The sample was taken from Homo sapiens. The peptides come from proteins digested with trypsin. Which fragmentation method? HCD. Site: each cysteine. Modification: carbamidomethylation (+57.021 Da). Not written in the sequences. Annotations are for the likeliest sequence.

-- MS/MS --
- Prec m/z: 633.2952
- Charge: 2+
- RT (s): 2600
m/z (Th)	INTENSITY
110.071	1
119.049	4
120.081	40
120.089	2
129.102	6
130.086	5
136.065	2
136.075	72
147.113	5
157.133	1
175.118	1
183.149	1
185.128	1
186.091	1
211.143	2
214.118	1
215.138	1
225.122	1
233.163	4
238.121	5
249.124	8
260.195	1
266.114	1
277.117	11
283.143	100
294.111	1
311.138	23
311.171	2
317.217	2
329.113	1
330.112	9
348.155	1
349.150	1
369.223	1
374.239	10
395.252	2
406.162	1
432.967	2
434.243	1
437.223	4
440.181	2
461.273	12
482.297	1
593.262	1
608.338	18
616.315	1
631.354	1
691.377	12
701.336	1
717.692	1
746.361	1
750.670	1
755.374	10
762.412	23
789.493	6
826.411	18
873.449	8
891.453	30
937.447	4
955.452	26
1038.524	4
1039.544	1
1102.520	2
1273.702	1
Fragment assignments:
immonium F	120.08
y1-H2O	129.10
y1-NH3	130.09
immonium Y	136.08
y1	147.11
int. FE-CO	249.12
y2	260.20
int. FE	277.12
a2	283.14
b2	311.14
y3	317.22
int. FEA	348.16
int. FSGG	349.15
y4	374.24
b3	440.18
y5	461.27
y6	608.34
y7-CH4SO	691.38
y7	755.37
y8-CH4SO	762.41
y8	826.41
y9-CH4SO	891.45
y9-H2O	937.45
y9	955.45
y10-CH4SO	1038.52
y10	1102.52
Likeliest peptide: YFEAM[Oxidation]FSGGLK (confidence 99%)
Calculated monoisotopic mass: 1264.5798 Da
Precursor error: -3.1 ppm
Explained intensity: 84%
From protein: Ectoderm-neural cortex protein 1 (ENC1, O14682)
Protein positions: 70-80
Taxon: Homo sapiens
Precursor neutral mass: 1264.576 Da
Order not fixed by the main ion series: none